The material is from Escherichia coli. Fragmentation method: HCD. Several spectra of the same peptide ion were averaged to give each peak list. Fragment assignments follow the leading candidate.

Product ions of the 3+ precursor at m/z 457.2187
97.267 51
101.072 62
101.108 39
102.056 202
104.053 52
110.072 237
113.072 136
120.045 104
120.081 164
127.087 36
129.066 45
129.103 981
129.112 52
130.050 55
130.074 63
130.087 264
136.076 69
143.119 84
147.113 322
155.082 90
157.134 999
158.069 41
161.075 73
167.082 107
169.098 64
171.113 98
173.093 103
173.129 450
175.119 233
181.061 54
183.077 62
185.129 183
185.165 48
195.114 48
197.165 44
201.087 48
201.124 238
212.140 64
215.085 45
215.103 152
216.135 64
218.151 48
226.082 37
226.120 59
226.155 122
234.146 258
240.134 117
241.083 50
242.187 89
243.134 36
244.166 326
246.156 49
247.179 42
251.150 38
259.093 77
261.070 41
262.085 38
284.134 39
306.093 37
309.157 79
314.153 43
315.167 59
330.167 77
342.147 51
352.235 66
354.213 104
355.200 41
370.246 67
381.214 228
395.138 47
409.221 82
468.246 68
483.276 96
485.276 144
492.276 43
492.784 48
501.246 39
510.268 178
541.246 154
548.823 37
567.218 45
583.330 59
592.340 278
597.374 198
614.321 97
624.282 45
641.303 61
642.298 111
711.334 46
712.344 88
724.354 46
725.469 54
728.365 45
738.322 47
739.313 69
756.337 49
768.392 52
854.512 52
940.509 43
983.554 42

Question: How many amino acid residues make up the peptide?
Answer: Length: 11 residues.

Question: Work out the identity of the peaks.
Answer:
- 147.113: y1
- 234.146: y2
- 381.214: y3
- 541.246: y4
- 642.298: y5
- 756.337: y6
- 242.187: b2
- 370.246: b3
- 485.276: b4
- 614.321: b5
- 728.365: b6
- 129.103: y1-H2O
- 130.087: y1-NH3
- 216.135: y2-H2O
- 624.282: y5-H2O
- 738.322: y6-H2O
- 739.313: y6-NH3
- 352.235: b3-H2O
- 468.246: b4-NH3
- 711.334: b6-NH3
- 101.108: a1
- 395.138: int. C[Carbamidomethyl]FS
- 101.072: Q immonium
- 102.056: E immonium
- 120.081: F immonium

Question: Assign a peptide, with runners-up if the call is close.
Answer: KLQDENTC[Carbamidomethyl]FSK 99%

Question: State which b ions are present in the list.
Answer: b2, b3, b4, b5 and b6.

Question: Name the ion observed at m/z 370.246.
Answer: The signal at m/z 370.246 is annotated b3: the first 3 residues (KLQ), charge 1+.